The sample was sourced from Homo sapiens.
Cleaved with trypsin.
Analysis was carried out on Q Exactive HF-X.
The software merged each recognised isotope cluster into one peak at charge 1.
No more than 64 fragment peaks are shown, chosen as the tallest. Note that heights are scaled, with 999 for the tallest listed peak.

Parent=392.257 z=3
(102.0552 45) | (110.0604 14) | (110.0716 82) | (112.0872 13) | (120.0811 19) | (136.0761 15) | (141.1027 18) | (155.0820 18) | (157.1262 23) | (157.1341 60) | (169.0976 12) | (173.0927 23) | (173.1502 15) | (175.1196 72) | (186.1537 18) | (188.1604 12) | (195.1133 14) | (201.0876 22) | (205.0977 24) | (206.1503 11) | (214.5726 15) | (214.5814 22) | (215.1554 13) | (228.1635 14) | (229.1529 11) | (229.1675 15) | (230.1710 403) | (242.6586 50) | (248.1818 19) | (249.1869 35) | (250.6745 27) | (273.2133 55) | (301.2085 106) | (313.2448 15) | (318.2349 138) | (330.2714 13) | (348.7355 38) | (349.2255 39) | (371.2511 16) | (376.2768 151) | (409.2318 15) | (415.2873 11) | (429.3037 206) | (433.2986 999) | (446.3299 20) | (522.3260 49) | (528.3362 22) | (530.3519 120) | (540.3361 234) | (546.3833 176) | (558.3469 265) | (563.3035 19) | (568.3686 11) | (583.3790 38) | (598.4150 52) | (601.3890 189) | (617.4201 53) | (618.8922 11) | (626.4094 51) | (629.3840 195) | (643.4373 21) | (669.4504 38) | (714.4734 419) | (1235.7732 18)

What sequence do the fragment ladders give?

With m/z 392.257 and charge 3+, the precursor has a neutral mass of 1173.749 Da.

y ions read from the C-terminal end; the starting point is water plus a proton (19.018):
y1 376.2768: +357.2590 = K(+229.16)
y2 433.2986: +57.0218 = G
y3 546.3833: +113.0847 = L/I
y4 617.4201: +71.0368 = A
The gap from the last y ion to the whole peptide (MH+) is 557.34, which corresponds to a gap (residues unknown)

b ladder (N-terminus first), start = proton (1.007):
b2 429.3037: +428.2964 = a gap that could be A + K(+229.16)
b3 558.3469: +129.0432 = E
b4 629.3840: +71.0371 = A
MH+ minus water minus the last b ion: 527.36 = a gap (residues unknown)

Reading, N- to C-terminus: {428.2964}EALGK[TMT6plex] (unresolved stretches are given as masses). L stands for leucine or isoleucine, which have the same mass.

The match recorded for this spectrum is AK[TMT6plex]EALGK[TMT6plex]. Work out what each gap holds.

Gap 428.2964 -> AK[TMT6plex] (428.295)
Calculated mass 1173.749 Da; observed 1173.749 Da.

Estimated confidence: 98%
Marked peaks:
102.0552: E immonium
173.0927: internal EA-28
201.0876: internal EA
206.1503: b2-18^2
215.1554: b2^2
230.1710: tag ion
376.2768: y1
415.2873: y2-18
429.3037: b2
433.2986: y2
530.3519: a3
540.3361: b3-18
546.3833: y3
558.3469: b3
601.3890: a4
617.4201: y4
629.3840: b4